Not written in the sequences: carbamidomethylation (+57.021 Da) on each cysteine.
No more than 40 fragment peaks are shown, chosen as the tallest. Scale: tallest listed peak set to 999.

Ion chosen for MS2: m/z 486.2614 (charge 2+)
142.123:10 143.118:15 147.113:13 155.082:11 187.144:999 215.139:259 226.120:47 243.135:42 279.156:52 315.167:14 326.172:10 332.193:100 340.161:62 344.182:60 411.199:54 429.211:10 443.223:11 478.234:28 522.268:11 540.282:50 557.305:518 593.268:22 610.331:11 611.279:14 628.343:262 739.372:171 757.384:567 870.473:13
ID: TLEAPQNAK, 0.99
Precursor mass error: -0.1 ppm; Share of listed intensity explained: 96%; Backbone bonds with an ion: 6 of 8; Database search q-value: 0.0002; Source protein: Nesprin-1-like isoform X1 (LOC113497210, A0A7E5VVT2); Order taken from the database: P5-Q6, N7-A8
Marked peaks: {"a2": 187.14, "y7": 757.38, "y5": 557.31, "y6": 628.34, "b2": 215.14, "y7-H2O": 739.37, "y3": 332.19, "int PQN": 340.16, "b3": 344.18, "int APQN": 411.20, "y5^2": 279.16, "y5-NH3": 540.28, "int PQ": 226.12, "int LE": 243.14, "y3-NH3": 315.17, "y1": 147.11, "y8": 870.47, "y4-NH3": 443.22, "b3-H2O": 326.17}

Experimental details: Species in the dataset: Spodoptera frugiperda and Trichoplusia ni. The sample: strain: High Five; material: cells; extract: tryptic peptides, high pH reversed-phase prefractionated; method: MaxQuant Andromeda peak list, HCD FTMS. Digestion: trypsin. Note that fragments of known charge are reported as if singly charged.